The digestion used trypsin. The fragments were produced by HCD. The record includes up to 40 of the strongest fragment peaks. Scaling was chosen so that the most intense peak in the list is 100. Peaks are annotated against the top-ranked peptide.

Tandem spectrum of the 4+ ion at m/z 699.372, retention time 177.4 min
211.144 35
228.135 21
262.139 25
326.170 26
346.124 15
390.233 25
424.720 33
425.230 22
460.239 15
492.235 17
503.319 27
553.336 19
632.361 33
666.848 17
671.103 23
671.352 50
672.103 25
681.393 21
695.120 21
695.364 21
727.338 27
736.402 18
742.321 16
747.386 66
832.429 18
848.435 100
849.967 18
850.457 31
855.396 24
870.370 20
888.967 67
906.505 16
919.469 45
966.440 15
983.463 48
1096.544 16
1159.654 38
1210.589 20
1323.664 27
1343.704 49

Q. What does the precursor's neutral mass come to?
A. A neutral mass of 2793.459 Da follows from (m/z − 1.00728) × 4.

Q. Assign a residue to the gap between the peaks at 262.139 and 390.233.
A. With a residue mass of 128.095, lysine (K) matches the gap of 128.094.

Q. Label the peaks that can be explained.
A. 262.139 -> y2; 390.233 -> y3; 503.319 -> y4; 632.361 -> y5; 747.386 -> y6; 848.435 -> y7; 424.720 -> y7^2; 919.469 -> y8; 460.239 -> y8^2; 1343.704 -> y12; 736.402 -> y13^2; 849.967 -> y15^2; 906.505 -> y16^2; 671.103 -> y23^4; 211.144 -> b2; 727.338 -> b6; 855.396 -> b7; 983.463 -> b8; 1096.544 -> b9; 1210.589 -> b10; 1323.664 -> b11; 888.967 -> b15^2; 966.440 -> b8-17; 695.120 -> parent-17^4; 228.135 -> int IN; 326.170 -> int PID; 346.124 -> int TDE; 742.321 -> int PINC[Carbamidomethyl]EQ; 671.352 -> y23^4 iso1

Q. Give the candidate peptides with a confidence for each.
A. {"IPINC[Carbamidomethyl]EQQINLKPIDVATDEIKDK": "95%"}